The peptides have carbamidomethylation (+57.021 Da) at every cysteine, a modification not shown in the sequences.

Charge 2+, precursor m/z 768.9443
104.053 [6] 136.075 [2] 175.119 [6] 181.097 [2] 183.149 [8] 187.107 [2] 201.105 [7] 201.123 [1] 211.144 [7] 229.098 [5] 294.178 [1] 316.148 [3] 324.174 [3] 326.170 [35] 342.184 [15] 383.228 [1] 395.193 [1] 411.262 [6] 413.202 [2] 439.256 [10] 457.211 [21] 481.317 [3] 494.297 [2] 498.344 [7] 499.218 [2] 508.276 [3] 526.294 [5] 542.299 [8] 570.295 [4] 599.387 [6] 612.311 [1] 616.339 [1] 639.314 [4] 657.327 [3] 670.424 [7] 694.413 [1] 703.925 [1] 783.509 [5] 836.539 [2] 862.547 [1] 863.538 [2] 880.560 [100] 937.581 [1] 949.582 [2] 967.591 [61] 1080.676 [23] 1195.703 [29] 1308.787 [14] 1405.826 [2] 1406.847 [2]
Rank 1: MPLDLSPLATPIIR
How sure: 99%
Competing matches: none
Formula: C70H121N17O19S; Precursor error: -0.3 ppm; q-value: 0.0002; Order not fixed by the main ion series: M1-P2, P11-I13
Fragment annotation:
* 175.119 = y1
* 498.344 = y4
* 599.387 = y5
* 670.424 = y6
* 783.509 = y7
* 880.560 = y8
* 967.591 = y9
* 1080.676 = y10
* 1195.703 = y11
* 1308.787 = y12
* 229.098 = b2
* 342.184 = b3
* 457.211 = b4
* 570.295 = b5
* 657.327 = b6
* 481.317 = y4-17
* 862.547 = y8-18
* 863.538 = y8-17
* 949.582 = y9-18
* 694.413 = y13-18(2+)
* 324.174 = b3-18
* 639.314 = b6-18
* 201.105 = a2
* 542.299 = a5
* 183.149 = internal PL-28
* 201.123 = internal LS
* 211.144 = internal PL
* 316.148 = internal DLS
* 326.170 = internal PLD
* 383.228 = internal PLAT
* 411.262 = internal LSPL
* 413.202 = internal DLSP
* 439.256 = internal PLDL
* 104.053 = imm. M

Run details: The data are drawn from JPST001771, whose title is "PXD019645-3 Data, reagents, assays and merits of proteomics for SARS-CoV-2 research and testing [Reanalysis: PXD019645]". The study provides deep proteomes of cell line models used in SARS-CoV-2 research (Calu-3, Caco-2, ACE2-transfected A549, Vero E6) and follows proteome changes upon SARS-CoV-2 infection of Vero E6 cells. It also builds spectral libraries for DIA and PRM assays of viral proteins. Experimental condition: material: cells. Enzyme used for proteolysis: trypsin. Instrument: Orbitrap Fusion Lumos.